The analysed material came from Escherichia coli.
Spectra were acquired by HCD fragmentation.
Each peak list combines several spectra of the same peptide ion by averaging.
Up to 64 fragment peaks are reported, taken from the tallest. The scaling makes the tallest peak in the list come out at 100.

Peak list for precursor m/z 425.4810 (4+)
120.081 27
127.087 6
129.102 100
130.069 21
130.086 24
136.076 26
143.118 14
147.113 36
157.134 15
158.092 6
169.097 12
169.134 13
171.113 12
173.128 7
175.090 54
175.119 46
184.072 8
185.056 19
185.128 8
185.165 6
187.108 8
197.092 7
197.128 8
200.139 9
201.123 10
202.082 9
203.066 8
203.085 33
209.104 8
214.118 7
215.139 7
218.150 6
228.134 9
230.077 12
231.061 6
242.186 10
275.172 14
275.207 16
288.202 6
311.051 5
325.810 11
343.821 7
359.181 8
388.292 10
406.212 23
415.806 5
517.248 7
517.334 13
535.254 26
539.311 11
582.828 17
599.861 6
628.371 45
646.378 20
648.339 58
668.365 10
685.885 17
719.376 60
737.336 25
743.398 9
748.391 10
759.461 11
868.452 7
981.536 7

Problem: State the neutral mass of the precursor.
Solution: 1697.895 Da, which is the difference m/z − 1.00728 multiplied by 4.

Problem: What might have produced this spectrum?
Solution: VNDDGSRPVLEELKK - confident, 99%

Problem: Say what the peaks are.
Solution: 129.102 y1-H2O | 130.086 y1-NH3 | 147.113 y1 | 197.092 b2-NH3 | 214.118 b2 | 275.207 y2 | 388.292 y3 | 517.334 y4 | 599.861 y10^2 | 628.371 y11^2 | 646.378 y5 | 685.885 y12^2 | 743.398 y13^2 | 759.461 y6

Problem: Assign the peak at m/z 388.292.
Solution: At m/z 388.292 the ion is y3, which denotes the last 3 residues (LKK), charge 1+.